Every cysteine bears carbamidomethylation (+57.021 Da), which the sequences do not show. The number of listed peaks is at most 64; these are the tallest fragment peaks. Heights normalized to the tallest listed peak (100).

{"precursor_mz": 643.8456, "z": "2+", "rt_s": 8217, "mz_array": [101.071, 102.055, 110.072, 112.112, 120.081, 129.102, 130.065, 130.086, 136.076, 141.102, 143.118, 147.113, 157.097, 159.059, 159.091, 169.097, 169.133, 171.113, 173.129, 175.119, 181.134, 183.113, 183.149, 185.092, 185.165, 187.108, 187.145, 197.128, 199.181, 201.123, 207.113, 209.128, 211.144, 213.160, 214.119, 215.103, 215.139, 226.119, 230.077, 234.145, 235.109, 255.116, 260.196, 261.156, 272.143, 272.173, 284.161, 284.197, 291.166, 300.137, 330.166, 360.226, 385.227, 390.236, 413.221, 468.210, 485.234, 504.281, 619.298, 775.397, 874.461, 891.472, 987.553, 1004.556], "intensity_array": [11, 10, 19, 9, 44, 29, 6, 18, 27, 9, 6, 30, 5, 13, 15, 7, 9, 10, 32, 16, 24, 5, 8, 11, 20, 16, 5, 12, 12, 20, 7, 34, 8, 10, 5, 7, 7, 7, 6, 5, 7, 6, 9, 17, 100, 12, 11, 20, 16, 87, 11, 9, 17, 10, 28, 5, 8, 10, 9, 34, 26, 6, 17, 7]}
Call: (+26)-CLLVGVDNVGSK
Match probability: 85%
Modifications: an acetaldehyde adduct on the N-terminus; Precursor error: +5.1 ppm; Share of listed intensity explained: 50%; Cleavages seen: 9 of 11; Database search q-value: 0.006; Source protein: Large ribosomal subunit protein uL10 (rplp-0, Q93572); Location: 27-38
Identified fragments: 129.102 (y1-H2O+), 130.086 (y1-NH3+), 147.113 (y1+), 157.097 (int(VG)), 159.059 (a1+), 185.165 (int(LV-CO)), 187.108 (int(VD-CO)), 213.160 (int(LV)), 214.119 (int(NV)), 215.103 (int(VD)), 230.077 (int(DN)), 234.145 (y2+), 272.143 (a2+), 291.166 (y3+), 300.137 (b2+), 385.227 (a3+), 390.236 (y4+), 413.221 (b3+), 504.281 (y5+), 619.298 (y6+), 775.397 (y8+), 874.461 (y9+), 987.553 (y10+)

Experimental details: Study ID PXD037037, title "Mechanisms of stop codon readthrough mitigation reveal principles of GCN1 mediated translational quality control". Organisms in this study: Caenorhabditis elegans and Homo sapiens. Enzyme: trypsin. Note that the data were acquired on Q Exactive HF with HCD fragmentation.